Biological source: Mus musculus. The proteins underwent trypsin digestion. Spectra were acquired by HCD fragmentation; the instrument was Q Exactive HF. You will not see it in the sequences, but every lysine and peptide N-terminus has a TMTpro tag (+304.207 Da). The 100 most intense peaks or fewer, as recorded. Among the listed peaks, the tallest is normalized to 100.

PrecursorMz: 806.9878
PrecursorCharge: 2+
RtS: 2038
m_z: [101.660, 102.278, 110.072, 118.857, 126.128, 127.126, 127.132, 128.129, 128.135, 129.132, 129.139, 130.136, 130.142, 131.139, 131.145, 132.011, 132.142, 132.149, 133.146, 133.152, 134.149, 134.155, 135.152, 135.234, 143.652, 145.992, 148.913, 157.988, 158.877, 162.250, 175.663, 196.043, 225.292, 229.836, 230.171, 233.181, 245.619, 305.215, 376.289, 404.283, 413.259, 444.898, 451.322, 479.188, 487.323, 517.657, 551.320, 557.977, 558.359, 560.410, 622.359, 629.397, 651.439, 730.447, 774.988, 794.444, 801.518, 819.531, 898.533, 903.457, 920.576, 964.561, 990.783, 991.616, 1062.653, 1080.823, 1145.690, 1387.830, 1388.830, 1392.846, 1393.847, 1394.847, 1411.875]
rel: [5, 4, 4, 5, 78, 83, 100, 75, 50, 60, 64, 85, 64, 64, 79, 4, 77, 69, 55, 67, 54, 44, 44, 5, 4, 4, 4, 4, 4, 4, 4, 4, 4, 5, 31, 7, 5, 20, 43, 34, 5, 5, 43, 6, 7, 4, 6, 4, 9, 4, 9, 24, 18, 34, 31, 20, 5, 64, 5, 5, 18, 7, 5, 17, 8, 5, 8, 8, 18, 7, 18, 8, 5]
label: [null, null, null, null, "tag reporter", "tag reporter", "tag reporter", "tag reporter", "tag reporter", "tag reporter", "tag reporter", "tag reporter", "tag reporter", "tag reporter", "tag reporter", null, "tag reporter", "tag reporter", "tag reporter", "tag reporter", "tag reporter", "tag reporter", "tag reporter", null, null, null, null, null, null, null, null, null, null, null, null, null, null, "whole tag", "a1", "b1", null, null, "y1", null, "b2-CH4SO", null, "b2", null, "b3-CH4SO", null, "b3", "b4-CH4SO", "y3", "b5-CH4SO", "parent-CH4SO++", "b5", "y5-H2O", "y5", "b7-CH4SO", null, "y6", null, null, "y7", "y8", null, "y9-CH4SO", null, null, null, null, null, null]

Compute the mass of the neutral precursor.
Using (m/z − 1.00728) × 2, the mass is 1611.961 Da.

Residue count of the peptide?
10 amino acid residues.

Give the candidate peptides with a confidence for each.
1) VM(ox)AATPASLK, confident

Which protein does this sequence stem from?
CAP-Gly domain-containing linker protein 1 (Clip1, Q922J3), residues 298 to 307.